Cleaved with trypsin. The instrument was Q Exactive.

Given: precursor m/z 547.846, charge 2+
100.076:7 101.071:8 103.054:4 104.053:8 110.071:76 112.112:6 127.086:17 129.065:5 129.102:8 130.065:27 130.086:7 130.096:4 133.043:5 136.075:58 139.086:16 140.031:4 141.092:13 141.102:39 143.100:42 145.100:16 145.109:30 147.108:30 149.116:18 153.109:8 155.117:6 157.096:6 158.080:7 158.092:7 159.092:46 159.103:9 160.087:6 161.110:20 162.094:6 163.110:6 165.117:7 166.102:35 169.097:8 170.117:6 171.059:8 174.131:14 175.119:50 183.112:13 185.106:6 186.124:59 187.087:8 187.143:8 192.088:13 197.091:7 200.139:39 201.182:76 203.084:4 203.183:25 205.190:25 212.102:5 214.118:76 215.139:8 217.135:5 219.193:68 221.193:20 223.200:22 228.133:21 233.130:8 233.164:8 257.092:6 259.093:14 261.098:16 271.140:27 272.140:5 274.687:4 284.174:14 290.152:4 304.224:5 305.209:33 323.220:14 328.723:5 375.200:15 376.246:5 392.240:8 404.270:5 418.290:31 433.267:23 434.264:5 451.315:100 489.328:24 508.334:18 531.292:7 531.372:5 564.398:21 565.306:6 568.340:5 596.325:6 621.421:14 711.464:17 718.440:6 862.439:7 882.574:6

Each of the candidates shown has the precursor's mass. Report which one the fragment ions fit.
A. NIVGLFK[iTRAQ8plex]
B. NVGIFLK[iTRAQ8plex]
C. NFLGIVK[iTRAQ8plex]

B, sequence NVGIFLK[iTRAQ8plex].

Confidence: 0.95
Fragment matches: y1 = 451.315, b2 = 214.118, a2 = 186.124, tag ion = 305.209, b3 = 271.140, y2 = 564.398, y3 = 711.464, b2-NH3 = 197.091, b5 = 531.292, y4-NH3^2 = 404.270